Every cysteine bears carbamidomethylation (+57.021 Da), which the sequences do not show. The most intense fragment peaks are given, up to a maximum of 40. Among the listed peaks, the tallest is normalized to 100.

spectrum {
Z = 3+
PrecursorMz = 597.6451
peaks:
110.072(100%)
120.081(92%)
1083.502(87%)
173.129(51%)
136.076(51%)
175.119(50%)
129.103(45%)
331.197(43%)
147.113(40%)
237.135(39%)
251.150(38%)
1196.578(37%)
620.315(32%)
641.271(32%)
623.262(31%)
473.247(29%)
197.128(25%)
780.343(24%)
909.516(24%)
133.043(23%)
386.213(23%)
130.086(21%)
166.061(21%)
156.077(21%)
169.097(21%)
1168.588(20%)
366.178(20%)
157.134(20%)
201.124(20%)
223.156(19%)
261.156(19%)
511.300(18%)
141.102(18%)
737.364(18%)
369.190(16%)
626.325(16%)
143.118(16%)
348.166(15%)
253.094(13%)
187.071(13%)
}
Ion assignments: 147.11 -> y1 +K | 261.16 -> y2 +N | 511.30 -> y4 +HL | 626.33 -> y5 +D | 909.52 -> y8 +GLI | 237.14 -> b2 +VH | 641.27 -> b6 | 129.10 -> y1-H2O | 130.09 -> y1-NH3 | 623.26 -> b6-H2O | 366.18 -> int. IDH | 110.07 -> immonium H
Peptide matches:
1. VHGEMSIQGLIDHLNK - probable, 90%
Mods: none
Monoisotopic mass: 1789.9145 Da
Precursor error: -0.6 ppm
Matched intensity: 32%
Cleavages seen: 7 of 15
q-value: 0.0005
Precursor neutral mass: 1789.913 Da

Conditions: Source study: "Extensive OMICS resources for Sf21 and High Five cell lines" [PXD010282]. Organisms in this study: Spodoptera frugiperda and Trichoplusia ni. Conditions of this sample: strain: Sf21; material: cells; extract: tryptic peptides, high pH reversed-phase prefractionated; method: MaxQuant Andromeda peak list, HCD FTMS. Digestion: trypsin. Note that fragments of known charge are reported as if singly charged.